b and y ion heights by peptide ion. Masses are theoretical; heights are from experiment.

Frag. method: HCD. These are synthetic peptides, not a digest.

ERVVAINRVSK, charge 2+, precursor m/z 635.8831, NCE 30
147.113 : 11 <y(1)>
234.145 : 7 <y(2)>
286.151 : 19 <b(2)>
469.780 : 23 <b(8)^2>
519.314 : 11 <b(9)^2>
562.830 : 37 <b(10)^2>
571.362 : 100 <y(10)^2>
668.409 : 6 <b(6)>
787.478 : 8 <y(7)>
886.547 : 10 <y(8)>
985.615 : 13 <y(9)>

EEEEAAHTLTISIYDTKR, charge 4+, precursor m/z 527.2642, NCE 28
175.119 : 16 <y(1)>
202.634 : 11 <y(3)^2>
259.092 : 25 <b(2)>
260.148 : 2 <y(4)^2>
303.214 : 5 <y(2)>
341.680 : 36 <y(5)^2>
398.222 : 17 <y(6)^2>
404.262 : 17 <y(3)>
441.738 : 46 <y(7)^2>
483.268 : 30 <y(12)^3>
498.280 : 24 <y(8)^2>
506.947 : 40 <y(13)^3>
519.289 : 44 <y(4)>
530.626 : 100 <y(14)^3>
548.803 : 26 <y(9)^2>
573.641 : 39 <y(15)^3>
616.655 : 50 <y(16)^3>
655.869 : 12 <y(11)^2>
682.352 : 92 <y(5)>
724.399 : 31 <y(12)^2>
795.436 : 29 <y(6)>
882.468 : 35 <y(7)>
995.552 : 4 <y(8)>

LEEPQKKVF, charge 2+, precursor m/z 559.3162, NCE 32
166.086 : 25 <y(1)>
243.134 : 100 <b(2)>
265.155 : 12 <y(2)>
372.177 : 19 <b(3)>
373.732 : 25 <y(6)^2>
393.250 : 10 <y(3)>
427.243 : 5 <b(7)^2>
438.253 : 6 <y(7)^2>
476.777 : 28 <b(8)^2>
502.774 : 10 <y(8)^2>
521.345 : 16 <y(4)>
597.288 : 1 <b(5)>
649.403 : 4 <y(5)>
725.383 : 3 <b(6)>
746.456 : 62 <y(6)>
853.478 : 16 <b(7)>
875.499 : 16 <y(7)>
1004.541 : 7 <y(8)>

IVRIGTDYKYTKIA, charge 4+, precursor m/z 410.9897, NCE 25
185.134 : 2 <b(3)^2>
203.139 : 7 <y(2)>
213.160 : 4 <b(2)>
298.176 : 2 <y(5)^2>
331.234 : 4 <y(3)>
362.224 : 5 <y(6)^2>
369.261 : 4 <b(3)>
378.224 : 5 <b(7)^2>
432.282 : 4 <y(4)>
443.755 : 49 <y(7)^2>
476.933 : 17 <y(12)^3>
480.273 : 11 <b(12)^3>
509.956 : 100 <y(13)^3>
580.303 : 4 <y(10)^2>
595.345 : 14 <y(5)>
719.906 : 3 <b(12)^2>
755.441 : 6 <b(7)>

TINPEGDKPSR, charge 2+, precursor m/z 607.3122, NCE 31
175.119 : 3 <y(1)>
215.139 : 40 <b(2)>
262.151 : 1 <y(2)>
329.182 : 22 <b(3)>
330.177 : 3 <y(6)^2>
359.204 : 14 <y(3)>
394.698 : 4 <y(7)^2>
443.225 : 72 <y(8)^2>
487.299 : 25 <y(4)>
500.246 : 98 <y(9)^2>
555.277 : 1 <b(5)>
556.788 : 4 <y(10)^2>
602.326 : 3 <y(5)>
659.347 : 23 <y(6)>
727.326 : 1 <b(7)>
788.390 : 10 <y(7)>
855.421 : 1 <b(8)>
885.442 : 100 <y(8)>
999.485 : 47 <y(9)>

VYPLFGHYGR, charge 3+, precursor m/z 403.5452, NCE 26
175.119 : 4 <y(1)>
232.140 : 5 <y(2)>
263.139 : 13 <b(2)>
266.635 : 9 <y(4)^2>
295.146 : 8 <y(5)^2>
368.680 : 38 <y(6)^2>
395.204 : 16 <y(3)>
425.222 : 34 <y(7)^2>
473.748 : 82 <y(8)^2>
532.263 : 11 <y(4)>
555.280 : 5 <y(9)^2>
589.284 : 47 <y(5)>
736.353 : 100 <y(6)>
849.437 : 27 <y(7)>
946.489 : 1 <y(8)>

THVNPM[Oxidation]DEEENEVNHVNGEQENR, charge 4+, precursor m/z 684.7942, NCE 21
239.114 : 9 <b(2)>
273.635 : 3 <y(4)^2>
275.143 : 11 <b(5)^2>
289.162 : 4 <y(2)>
338.182 : 8 <b(3)>
348.660 : 25 <b(6)^2>
366.667 : 3 <y(6)^2>
406.174 : 30 <b(7)^2>
418.204 : 5 <y(3)>
423.689 : 3 <y(7)^2>
452.225 : 85 <b(4)>
470.695 : 49 <b(8)^2>
473.223 : 1 <y(8)^2>
513.570 : 7 <y(13)^3>
535.216 : 36 <b(9)^2>
541.752 : 4 <y(9)^2>
546.263 : 15 <y(4)>
549.278 : 7 <b(5)>
556.584 : 10 <y(14)^3>
597.913 : 1 <b(15)^3>
598.774 : 23 <y(10)^2>
599.598 : 7 <y(15)^3>
599.738 : 27 <b(10)^2>
630.936 : 3 <b(16)^3>
642.612 : 4 <y(16)^3>
648.308 : 59 <y(11)^2>
656.759 : 12 <b(11)^2>
668.950 : 2 <b(17)^3>
687.957 : 2 <b(18)^3>
696.313 : 28 <b(6)>
712.829 : 34 <y(12)^2>
721.280 : 31 <b(12)^2>
729.966 : 1 <y(18)^3>
730.971 : 2 <b(19)^3>
732.327 : 8 <y(6)>
762.317 : 41 <y(19)^3>
769.851 : 100 <y(13)^2>
800.332 : 2 <y(20)^3>
811.340 : 21 <b(7)>
833.354 : 1 <y(21)^3>
834.372 : 82 <y(14)^2>
846.370 : 10 <y(7)>
896.366 : 1 <b(15)^2>
898.893 : 77 <y(15)^2>
940.383 : 18 <b(8)>
945.438 : 4 <y(8)>
945.900 : 6 <b(16)^2>
963.415 : 12 <y(16)^2>
1002.921 : 7 <b(17)^2>
1020.928 : 29 <y(17)^2>
1031.432 : 2 <b(18)^2>
1069.426 : 13 <b(9)>
1095.953 : 2 <b(19)^2>
1198.468 : 5 <b(10)>

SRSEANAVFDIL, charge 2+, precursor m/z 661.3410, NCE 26
132.102 : 3 <y(1)>
245.186 : 13 <y(2)>
323.151 : 1 <b(6)^2>
331.172 : 1 <b(3)>
358.670 : 15 <b(7)^2>
360.213 : 1 <y(3)>
408.204 : 24 <b(8)^2>
460.215 : 1 <b(4)>
481.738 : 6 <b(9)^2>
507.281 : 3 <y(4)>
531.252 : 3 <b(5)>
539.252 : 16 <b(10)^2>
595.794 : 3 <b(11)^2>
606.350 : 1 <y(5)>
645.295 : 5 <b(6)>
716.332 : 35 <b(7)>
815.401 : 52 <b(8)>
962.469 : 17 <b(9)>
1077.496 : 100 <b(10)>
1190.580 : 6 <b(11)>

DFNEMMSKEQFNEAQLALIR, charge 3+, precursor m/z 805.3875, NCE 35
175.119 : 78 <y(1)>
263.103 : 51 <b(2)>
288.203 : 33 <y(2)>
357.237 : 3 <y(6)^2>
377.146 : 39 <b(3)>
401.287 : 48 <y(3)>
472.324 : 91 <y(4)>
506.188 : 51 <b(4)>
556.723 : 3 <b(9)^2>
585.408 : 81 <y(5)>
637.229 : 16 <b(5)>
713.467 : 93 <y(6)>
768.269 : 5 <b(6)>
780.431 : 20 <y(13)^2>
784.504 : 100 <y(7)>
815.829 : 3 <b(13)^2>
823.947 : 22 <y(14)^2>
889.467 : 16 <y(15)^2>
913.547 : 42 <y(8)>
954.987 : 9 <y(16)^2>
1019.508 : 3 <y(17)^2>
1027.589 : 49 <y(9)>
1076.530 : 7 <y(18)^2>
1112.439 : 6 <b(9)>
1174.658 : 29 <y(10)>
1240.497 : 7 <b(10)>
1302.716 : 14 <y(11)>
1431.759 : 9 <y(12)>